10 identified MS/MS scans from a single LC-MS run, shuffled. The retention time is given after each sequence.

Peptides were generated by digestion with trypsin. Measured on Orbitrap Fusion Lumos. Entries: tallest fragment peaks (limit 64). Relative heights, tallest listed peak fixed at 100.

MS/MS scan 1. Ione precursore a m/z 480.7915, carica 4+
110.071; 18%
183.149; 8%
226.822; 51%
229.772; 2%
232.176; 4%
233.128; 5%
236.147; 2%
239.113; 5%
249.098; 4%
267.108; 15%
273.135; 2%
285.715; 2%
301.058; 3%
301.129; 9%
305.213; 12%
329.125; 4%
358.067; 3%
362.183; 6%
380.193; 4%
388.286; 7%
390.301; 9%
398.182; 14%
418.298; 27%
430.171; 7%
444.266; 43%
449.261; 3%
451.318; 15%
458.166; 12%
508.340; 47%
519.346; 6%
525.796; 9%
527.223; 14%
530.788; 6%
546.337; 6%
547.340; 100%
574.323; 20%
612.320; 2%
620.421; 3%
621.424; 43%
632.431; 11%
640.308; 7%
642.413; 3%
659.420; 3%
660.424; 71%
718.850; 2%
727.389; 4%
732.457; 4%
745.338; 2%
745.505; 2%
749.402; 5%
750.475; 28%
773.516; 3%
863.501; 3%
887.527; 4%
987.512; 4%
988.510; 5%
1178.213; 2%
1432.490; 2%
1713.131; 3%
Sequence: (tmtpro)-IELLPYHELGK(tmtpro)
Est. probability: 99%
Fragment ions:
110.071	Imm-H
239.113	internal-HE-CO
249.098	internal-HE-H2O
267.108	internal-HE
273.135	internal-YH-CO
301.129	internal-YH
305.213	cleaved tag
362.183	internal-HEL-H2O
380.193	internal-HEL
390.301	a1
398.182	internal-PYH
418.298	b1
430.171	internal-YHE
444.266	y5++
451.318	y1
508.340	y2
519.346	a2
525.796	y6++
527.223	internal-PYHE
547.340	b2
574.323	y7++
621.424	y3
632.431	a3
640.308	internal-PYHEL
642.413	b3-H2O
660.424	b3
732.457	y4-H2O
887.527	y5
Elution time: 78.4 minutes

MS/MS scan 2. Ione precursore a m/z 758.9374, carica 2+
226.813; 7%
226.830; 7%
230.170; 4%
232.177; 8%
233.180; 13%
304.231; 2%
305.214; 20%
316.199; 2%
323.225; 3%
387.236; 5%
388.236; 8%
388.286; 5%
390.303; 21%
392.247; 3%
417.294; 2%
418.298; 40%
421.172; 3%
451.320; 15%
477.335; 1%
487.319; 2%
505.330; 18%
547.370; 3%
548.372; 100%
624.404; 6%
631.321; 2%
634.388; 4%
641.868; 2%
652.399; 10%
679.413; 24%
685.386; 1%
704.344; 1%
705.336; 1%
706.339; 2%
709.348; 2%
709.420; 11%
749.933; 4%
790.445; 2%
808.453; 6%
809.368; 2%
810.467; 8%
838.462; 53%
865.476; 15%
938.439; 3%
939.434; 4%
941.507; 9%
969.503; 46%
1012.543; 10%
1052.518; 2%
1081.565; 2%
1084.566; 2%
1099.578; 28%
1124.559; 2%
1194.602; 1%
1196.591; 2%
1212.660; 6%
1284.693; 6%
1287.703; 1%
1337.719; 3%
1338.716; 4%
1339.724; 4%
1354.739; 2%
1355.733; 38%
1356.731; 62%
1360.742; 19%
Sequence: (tmtpro)-ISFGEMPK(tmtpro)
Est. probability: 99%
Fragment ions:
305.214	cleaved tag
390.303	a1
418.298	b1
421.172	internal-SFGE
451.320	y1
477.335	a2
487.319	b2-H2O
505.330	b2
548.372	y2
624.404	a3
634.388	b3-H2O
652.399	b3
679.413	y3
709.420	b4
749.933	parent-H2O++
790.445	y4-H2O
808.453	y4
810.467	a5
838.462	b5
865.476	y5
941.507	a6
969.503	b6
1012.543	y6
1081.565	y7-H2O
1099.578	y7
Elution time: 72.5 minutes

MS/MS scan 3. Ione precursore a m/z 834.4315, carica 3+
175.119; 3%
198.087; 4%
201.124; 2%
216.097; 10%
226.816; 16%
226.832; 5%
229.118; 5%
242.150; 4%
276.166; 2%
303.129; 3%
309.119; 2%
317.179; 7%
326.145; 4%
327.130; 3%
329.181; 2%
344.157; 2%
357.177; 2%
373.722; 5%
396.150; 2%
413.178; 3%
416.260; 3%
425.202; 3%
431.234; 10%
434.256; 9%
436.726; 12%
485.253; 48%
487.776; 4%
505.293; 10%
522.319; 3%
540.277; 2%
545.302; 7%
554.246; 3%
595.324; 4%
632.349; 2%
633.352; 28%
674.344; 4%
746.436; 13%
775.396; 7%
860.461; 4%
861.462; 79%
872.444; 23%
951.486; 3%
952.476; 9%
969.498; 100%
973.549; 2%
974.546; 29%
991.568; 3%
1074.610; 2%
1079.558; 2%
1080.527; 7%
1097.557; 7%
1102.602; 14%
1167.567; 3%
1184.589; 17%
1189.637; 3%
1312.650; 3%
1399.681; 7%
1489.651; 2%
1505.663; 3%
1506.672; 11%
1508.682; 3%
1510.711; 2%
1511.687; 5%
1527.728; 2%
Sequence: (tmtpro)-EAQLDIQSQSQPPTEEQLR
Est. probability: 99%
Fragment ions:
175.119	y1
198.087	internal-QS-H2O
201.124	internal-LD-CO
216.097	internal-QS
229.118	internal-LD
242.150	internal-QL
303.129	internal-SQS
326.145	internal-QSQ-H2O
329.181	internal-IQS
344.157	internal-QSQ
357.177	internal-QLD
416.260	y3
425.202	internal-PPTE
434.256	b1
436.726	y7++
485.253	y8++
505.293	b2
540.277	y9-H2O++
545.302	y4
554.246	internal-PPTEE
633.352	b3
674.344	y5
746.436	b4
775.396	y6
861.462	b5
872.444	y7
951.486	y8-H2O
952.476	y8-NH3
969.498	y8
974.546	b6
1074.610	a7
1080.527	y9-NH3
1097.557	y9
1102.602	b7
1167.567	y10-NH3
1184.589	y10
1189.637	b8
1312.650	y11
1399.681	y12
1510.711	y13-NH3
1527.728	y13
Elution time: 56.0 minutes

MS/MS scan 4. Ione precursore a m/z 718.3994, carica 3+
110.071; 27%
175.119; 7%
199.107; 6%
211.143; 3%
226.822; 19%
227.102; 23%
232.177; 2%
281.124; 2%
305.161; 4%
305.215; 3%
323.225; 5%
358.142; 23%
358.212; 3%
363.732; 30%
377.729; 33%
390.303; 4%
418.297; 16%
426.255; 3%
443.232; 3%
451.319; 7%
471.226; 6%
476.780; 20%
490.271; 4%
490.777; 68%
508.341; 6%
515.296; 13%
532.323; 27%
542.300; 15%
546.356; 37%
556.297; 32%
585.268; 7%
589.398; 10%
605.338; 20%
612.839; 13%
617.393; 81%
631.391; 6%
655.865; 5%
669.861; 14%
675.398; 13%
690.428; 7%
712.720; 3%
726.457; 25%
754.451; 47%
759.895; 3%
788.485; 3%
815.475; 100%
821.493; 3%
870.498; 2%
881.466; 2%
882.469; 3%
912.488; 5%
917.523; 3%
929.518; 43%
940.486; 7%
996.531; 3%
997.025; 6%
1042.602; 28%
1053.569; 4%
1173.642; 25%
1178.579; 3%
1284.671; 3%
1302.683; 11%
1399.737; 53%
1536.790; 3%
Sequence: (tmtpro)-LQAHPEMLNPSVPLFR
Est. probability: 99%
Fragment ions:
110.071	Imm-H
175.119	y1
199.107	internal-PE-CO
211.143	internal-PL
227.102	internal-PE
305.161	y2-NH3
305.215	cleaved tag
358.142	internal-PEM
358.212	internal-PLF
377.729	b4++
390.303	a1
418.297	b1
426.255	b5++
471.226	internal-PEML
490.777	b6++
515.296	y4-NH3
532.323	y4
546.356	b2
556.297	b7++
585.268	internal-PEMLN
589.398	a3
612.839	b8++
617.393	b3
631.391	y5
669.861	b9++
712.720	parent-NH3+++
726.457	a4
754.451	b4
759.895	y13-H2O++
815.475	y7
912.488	y8-NH3
929.518	y8
1042.602	y9
1173.642	y10
1284.671	y11-H2O
1302.683	y11
1399.737	y12
1536.790	y13
Elution time: 78.9 minutes

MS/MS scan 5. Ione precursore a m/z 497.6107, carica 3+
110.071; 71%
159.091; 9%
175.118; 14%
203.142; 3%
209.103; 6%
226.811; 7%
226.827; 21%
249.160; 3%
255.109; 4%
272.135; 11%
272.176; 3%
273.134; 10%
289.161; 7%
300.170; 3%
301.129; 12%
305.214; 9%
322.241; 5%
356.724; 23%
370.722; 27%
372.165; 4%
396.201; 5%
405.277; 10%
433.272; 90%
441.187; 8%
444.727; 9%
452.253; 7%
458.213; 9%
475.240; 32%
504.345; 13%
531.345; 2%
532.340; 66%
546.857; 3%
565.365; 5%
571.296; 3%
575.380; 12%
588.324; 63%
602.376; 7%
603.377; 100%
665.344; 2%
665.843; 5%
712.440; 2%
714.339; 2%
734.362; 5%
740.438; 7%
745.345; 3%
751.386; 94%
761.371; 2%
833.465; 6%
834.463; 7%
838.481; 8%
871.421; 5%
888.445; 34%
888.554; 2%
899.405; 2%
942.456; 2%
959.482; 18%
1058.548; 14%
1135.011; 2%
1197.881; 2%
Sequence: (tmtpro)-QVAHYLWNR
Est. probability: 99%
Fragment ions:
110.071	Imm-H
159.091	Imm-W
175.118	y1
209.103	internal-AH
272.135	y2-NH3
272.176	internal-LW-CO
273.134	internal-HY-CO
289.161	y2
300.170	internal-LW
301.129	internal-HY
305.214	cleaved tag
370.722	b4++
372.165	internal-AHY
405.277	a1
433.272	b1
444.727	y6++
452.253	b5++
458.213	y3-NH3
475.240	y3
504.345	a2
532.340	b2
571.296	y4-NH3
575.380	a3
588.324	y4
603.377	b3
712.440	a4
734.362	y5-NH3
740.438	b4
751.386	y5
871.421	y6-NH3
888.445	y6
942.456	y7-NH3
959.482	y7
1058.548	y8
Elution time: 57.5 minutes

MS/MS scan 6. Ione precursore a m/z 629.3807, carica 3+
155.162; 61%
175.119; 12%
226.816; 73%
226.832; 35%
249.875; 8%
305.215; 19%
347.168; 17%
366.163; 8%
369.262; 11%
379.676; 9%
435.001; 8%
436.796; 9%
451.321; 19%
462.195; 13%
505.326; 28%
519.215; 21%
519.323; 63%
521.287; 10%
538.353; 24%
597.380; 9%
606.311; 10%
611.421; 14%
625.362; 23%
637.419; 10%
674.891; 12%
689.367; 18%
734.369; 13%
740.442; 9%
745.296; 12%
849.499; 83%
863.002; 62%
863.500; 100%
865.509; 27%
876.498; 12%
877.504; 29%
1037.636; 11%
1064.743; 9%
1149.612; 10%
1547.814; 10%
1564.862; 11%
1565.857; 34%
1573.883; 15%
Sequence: (tmtpro)-K(tmtpro)YHPDVSK(tmtpro)
Est. probability: 98%
Fragment ions:
305.215	cleaved tag
369.262	b1++
451.321	y1
519.323	b3++
538.353	y2
625.362	b5++
637.419	y3
674.891	b6++
849.499	y5
1037.636	b3
1149.612	y7
Elution time: 42.1 minutes

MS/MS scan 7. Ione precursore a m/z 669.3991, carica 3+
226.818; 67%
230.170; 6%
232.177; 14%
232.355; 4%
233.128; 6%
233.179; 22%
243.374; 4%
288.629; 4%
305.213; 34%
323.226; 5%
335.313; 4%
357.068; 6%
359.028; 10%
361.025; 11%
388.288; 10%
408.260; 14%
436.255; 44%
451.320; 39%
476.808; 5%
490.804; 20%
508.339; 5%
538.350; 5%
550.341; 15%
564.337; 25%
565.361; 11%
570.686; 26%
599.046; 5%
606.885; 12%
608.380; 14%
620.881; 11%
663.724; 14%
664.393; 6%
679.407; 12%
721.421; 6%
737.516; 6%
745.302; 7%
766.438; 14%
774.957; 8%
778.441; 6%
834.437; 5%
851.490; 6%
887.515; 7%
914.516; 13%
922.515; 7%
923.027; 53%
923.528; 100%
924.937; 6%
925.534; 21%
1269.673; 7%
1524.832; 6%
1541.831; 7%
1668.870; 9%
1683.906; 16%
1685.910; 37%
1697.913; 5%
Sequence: (tmtpro)-K(tmtpro)GGEFLSNNK(tmtpro)
Est. probability: 99%
Fragment ions:
305.213	cleaved tag
451.320	y1
490.804	b4++
564.337	b5++
565.361	y2
620.881	b6++
663.724	parent-NH3+++
664.393	b7++
679.407	y3
721.421	b8++
737.516	b1
766.438	y4
778.441	b9++
1269.673	y9
Elution time: 52.9 minutes

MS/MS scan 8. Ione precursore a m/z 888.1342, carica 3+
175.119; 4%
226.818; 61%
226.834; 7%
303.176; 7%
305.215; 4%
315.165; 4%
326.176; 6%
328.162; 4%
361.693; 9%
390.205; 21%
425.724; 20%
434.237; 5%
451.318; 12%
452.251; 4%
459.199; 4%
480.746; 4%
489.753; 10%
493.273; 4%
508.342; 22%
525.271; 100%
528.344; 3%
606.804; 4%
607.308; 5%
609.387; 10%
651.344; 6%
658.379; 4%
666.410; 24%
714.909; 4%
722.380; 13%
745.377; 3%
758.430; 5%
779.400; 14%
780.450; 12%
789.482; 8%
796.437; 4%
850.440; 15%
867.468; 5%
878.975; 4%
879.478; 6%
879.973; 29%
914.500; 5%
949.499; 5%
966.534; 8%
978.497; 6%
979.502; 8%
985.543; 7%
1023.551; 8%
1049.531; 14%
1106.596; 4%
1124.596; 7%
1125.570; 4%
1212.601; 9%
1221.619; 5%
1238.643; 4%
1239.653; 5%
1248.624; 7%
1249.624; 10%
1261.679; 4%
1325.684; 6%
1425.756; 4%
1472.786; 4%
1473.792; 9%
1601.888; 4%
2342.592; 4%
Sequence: (tmtpro)-M(ox)QAAGAQAYLVNTGWNGTGK(tmtpro)
Est. probability: 99%
Fragment ions:
305.215	cleaved tag
315.165	internal-VNT
328.162	internal-QAAG
451.318	y1
452.251	b1
459.199	internal-NTGW
508.342	y2
609.387	y3
651.344	b3
658.379	b4-CH4SO
666.410	y4
722.380	b4
779.400	b5
780.450	y5
850.440	b6
914.500	b7-CH4SO
949.499	y6-NH3
966.534	y6
978.497	b7
985.543	b8-CH4SO
1023.551	y7
1049.531	b8
1106.596	y8-H2O
1124.596	y8
1212.601	b9
1221.619	y9-NH3
1238.643	y9
1239.653	y9 13C
1261.679	b10-CH4SO
1325.684	b10
Elution time: 68.2 minutes

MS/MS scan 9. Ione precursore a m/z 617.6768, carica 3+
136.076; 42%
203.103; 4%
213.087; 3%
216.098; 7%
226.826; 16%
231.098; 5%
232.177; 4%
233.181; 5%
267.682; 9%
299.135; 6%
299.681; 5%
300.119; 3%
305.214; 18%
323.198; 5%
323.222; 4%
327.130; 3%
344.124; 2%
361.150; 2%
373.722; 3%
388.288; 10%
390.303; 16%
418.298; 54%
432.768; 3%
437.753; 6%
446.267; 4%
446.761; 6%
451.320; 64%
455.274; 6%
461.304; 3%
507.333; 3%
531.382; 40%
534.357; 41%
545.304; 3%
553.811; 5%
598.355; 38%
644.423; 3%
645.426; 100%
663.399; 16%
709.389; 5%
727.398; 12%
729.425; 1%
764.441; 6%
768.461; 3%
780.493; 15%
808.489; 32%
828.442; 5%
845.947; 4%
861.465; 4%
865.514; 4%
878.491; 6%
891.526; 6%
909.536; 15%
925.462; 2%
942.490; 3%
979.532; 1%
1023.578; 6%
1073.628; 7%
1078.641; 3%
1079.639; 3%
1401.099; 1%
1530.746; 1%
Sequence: (tmtpro)-ILNYTNTEM(ox)K(tmtpro)
Est. probability: 99%
Fragment ions:
136.076	Imm-Y
203.103	internal-TE-CO
213.087	internal-TE-H2O
216.098	internal-TN
231.098	internal-TE
267.682	y2-CH4SO++
299.681	y2++
305.214	cleaved tag
390.303	a1
418.298	b1
451.320	y1
531.382	b2
534.357	y2-CH4SO
598.355	y2
645.426	b3
663.399	y3-CH4SO
709.389	y3-H2O
727.398	y3
780.493	a4
808.489	b4
828.442	y4
878.491	y5-CH4SO
891.526	b5-H2O
909.536	b5
925.462	y5-NH3
942.490	y5
979.532	y6-CH4SO
1023.578	b6
Elution time: 62.9 minutes

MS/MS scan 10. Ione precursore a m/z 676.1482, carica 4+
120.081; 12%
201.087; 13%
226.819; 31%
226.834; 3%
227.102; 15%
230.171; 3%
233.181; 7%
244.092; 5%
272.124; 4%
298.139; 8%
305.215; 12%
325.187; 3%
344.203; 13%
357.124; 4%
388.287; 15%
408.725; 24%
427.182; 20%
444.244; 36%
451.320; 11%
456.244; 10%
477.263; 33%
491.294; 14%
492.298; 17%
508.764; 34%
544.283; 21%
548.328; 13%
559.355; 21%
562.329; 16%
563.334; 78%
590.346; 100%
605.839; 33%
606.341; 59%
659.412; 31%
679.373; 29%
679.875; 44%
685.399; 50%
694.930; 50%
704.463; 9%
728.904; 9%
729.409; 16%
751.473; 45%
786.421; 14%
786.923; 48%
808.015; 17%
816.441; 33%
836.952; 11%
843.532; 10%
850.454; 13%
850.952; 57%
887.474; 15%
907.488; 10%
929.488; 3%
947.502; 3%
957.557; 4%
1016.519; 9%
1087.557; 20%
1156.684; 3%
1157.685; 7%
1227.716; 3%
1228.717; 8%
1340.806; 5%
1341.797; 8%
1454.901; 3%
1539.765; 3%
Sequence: (tmtpro)-GDIPEAEAILASIK(tmtpro)PAGVVSR
Est. probability: 99%
Fragment ions:
272.124	internal-AEA
298.139	internal-PEA
305.215	cleaved tag
325.187	internal-PAGV
427.182	internal-PEAE
477.263	b2
559.355	y8++
590.346	b3
659.412	y10++
685.399	y7
694.930	y11++
704.463	internal-ASIK(tmtpro)
751.473	y12++
808.015	y13++
816.441	b5
843.532	y14++
887.474	b6
1016.519	b7
1087.557	b8
Elution time: 87.4 minutes